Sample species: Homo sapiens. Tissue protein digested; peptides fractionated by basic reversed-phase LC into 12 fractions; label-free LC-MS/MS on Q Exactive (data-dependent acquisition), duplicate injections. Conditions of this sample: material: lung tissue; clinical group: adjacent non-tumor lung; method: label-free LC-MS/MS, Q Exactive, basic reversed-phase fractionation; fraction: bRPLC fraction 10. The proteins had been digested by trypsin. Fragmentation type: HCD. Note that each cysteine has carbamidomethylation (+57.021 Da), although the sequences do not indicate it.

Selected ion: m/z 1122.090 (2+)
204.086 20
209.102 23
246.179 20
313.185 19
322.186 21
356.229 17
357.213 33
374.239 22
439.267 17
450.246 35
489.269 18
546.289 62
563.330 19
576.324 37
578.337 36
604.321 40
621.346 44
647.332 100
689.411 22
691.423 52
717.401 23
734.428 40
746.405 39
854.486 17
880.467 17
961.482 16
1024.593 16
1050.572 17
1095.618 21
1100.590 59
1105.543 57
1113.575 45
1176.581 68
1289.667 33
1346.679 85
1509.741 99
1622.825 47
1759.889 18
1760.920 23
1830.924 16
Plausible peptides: {"[Carbamyl]-KAGIAHLYGIAGSTNVTGDQVK": 0.99}
Mods: carbamylation on the N-terminus
Cleavages seen: 15 of 21
Fragment assignments:
647.33 → y6
1509.74 → y15
1346.68 → y14
1176.58 → y12
546.29 → y5
1105.54 → y11
1622.83 → y16
1113.58 → prec-NH3^2+
621.35 → b6
604.32 → b6-NH3
734.43 → b7
746.41 → y7
1289.67 → y13
357.21 → y3-NH3
209.10 → int AH
717.40 → b7-NH3
374.24 → y3
322.19 → int IAH
246.18 → y2
313.19 → int AGIA
1759.89 → y17
489.27 → y4
880.47 → y17^2+
356.23 → y3-H2O
1050.57 → b10-NH3
961.48 → y9
1830.92 → y18